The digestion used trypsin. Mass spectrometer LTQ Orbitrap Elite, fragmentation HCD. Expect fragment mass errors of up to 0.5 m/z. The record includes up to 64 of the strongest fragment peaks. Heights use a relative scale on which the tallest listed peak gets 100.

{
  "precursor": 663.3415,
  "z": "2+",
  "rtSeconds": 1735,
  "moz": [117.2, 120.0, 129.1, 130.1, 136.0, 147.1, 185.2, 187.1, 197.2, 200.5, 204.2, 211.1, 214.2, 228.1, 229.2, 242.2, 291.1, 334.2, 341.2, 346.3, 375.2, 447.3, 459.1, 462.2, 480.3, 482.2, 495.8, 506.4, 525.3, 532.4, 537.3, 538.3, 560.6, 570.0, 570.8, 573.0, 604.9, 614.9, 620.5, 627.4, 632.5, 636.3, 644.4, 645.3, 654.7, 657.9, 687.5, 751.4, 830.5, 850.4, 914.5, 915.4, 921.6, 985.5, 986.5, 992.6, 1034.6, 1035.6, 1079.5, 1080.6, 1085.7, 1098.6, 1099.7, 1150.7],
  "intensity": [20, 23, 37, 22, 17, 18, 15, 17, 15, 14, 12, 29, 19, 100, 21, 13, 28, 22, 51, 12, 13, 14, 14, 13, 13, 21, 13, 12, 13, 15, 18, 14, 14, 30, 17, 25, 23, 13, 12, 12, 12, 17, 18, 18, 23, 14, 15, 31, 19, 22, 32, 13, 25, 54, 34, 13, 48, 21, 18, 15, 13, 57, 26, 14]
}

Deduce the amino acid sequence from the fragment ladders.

In neutral form, the 2+ precursor at m/z 663.3415 has a mass of 1324.668 Da.

In the y series, reading runs from the C-terminus and begins at water plus a proton (19.018):
y1 147.1: +128.1 = K/Q
y2 204.2: +57.1 = G
y3 291.1: +86.9 = S
y5 537.3: +246.2 = a gap consistent with D + M, or F + V, or M(+15.99) + V
y6 636.3: +99.0 = V
y7 751.4: +115.1 = D
y8 914.5: +163.1 = Y
y9 985.5: +71.0 = A
y10 1098.6: +113.1 = L/I
MH+ minus the last y ion: 227.1 = a gap consistent with A + R, or K/Q + V, or L/I + N

b ions in order from the N-terminus, measured from a proton (1.007):
b2 228.1: +227.1 = a gap consistent with A + R, or K/Q + V, or L/I + N
b3 341.2: +113.1 = L/I

Sequence with mass gaps: [227.1 Da]LAYDV[246.2 Da]SG(K/Q). Leu and Ile weigh the same, so both are written L.

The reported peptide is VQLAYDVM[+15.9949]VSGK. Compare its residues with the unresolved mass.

- VQ: calculated 227.127, observed 227.1
- M[+15.9949]V: calculated 246.104, observed 246.2
Calculated mass 1324.670 Da; observed 1324.668 Da.

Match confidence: 99%
Explained peaks: 129.1 (y1-H2O); 147.1 (y1); 204.2 (y2); 211.1 (b2-NH3); 228.1 (b2); 291.1 (y3); 341.2 (b3); 537.3 (y5); 636.3 (y6); 751.4 (y7); 914.5 (y8); 915.4 (y8 isotope); 985.5 (y9); 986.5 (y9 isotope); 1098.6 (y10); 1099.7 (y10 isotope)